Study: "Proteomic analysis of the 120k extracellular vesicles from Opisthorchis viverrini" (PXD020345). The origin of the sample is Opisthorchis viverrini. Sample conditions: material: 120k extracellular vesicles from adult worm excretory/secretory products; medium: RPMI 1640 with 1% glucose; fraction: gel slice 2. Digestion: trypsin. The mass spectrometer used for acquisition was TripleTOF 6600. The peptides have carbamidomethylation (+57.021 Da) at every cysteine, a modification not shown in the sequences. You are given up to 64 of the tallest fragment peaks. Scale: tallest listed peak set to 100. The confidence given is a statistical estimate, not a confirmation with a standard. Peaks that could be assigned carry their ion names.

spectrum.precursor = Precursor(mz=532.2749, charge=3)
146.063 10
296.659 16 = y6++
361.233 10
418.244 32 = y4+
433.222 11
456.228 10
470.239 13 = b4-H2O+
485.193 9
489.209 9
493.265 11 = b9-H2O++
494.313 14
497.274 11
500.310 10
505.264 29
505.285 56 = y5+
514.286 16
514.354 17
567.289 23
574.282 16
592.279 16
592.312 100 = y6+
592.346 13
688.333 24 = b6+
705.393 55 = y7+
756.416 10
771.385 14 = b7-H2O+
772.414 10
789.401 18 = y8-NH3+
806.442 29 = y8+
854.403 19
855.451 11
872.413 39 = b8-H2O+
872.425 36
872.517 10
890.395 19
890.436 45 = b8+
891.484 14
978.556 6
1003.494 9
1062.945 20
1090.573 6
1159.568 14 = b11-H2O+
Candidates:
* KLMDEATTLSSGVSR - 90%
Modified residues: none
Elemental formula: C65H115N19O25S
Intensity explained: 54%
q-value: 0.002
Order not shown by the fragments: K1-A6, G12-R15